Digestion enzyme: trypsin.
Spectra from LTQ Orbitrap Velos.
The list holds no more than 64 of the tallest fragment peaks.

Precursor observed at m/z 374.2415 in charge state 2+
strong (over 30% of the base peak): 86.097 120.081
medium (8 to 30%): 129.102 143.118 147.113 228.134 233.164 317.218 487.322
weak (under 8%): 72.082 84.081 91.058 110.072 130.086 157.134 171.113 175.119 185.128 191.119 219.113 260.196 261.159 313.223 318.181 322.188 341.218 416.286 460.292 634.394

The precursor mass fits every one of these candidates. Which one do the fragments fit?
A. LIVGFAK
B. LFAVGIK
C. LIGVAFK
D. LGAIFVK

B fits best. Matches among the b and y ions: 3 for A, 7 for B, 3 for C and 3 for D.

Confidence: 0.99
Explained peaks: 86.097 [L/I immonium], 120.081 [F immonium], 233.164 [a2], 147.113 [y1], 228.134 [internal AVG], 317.218 [y3], 143.118 [internal AV-CO], 487.322 [y5], 129.102 [y1-H2O], 130.086 [y1-NH3], 416.286 [y4], 171.113 [internal AV], 84.081 [K-NH3 immonium], 219.113 [internal FA], 634.394 [y6], 72.082 [V immonium], 261.159 [b2], 260.196 [y2], 191.119 [internal FA-CO], 341.218 [internal AVGI], 318.181 [internal FAV]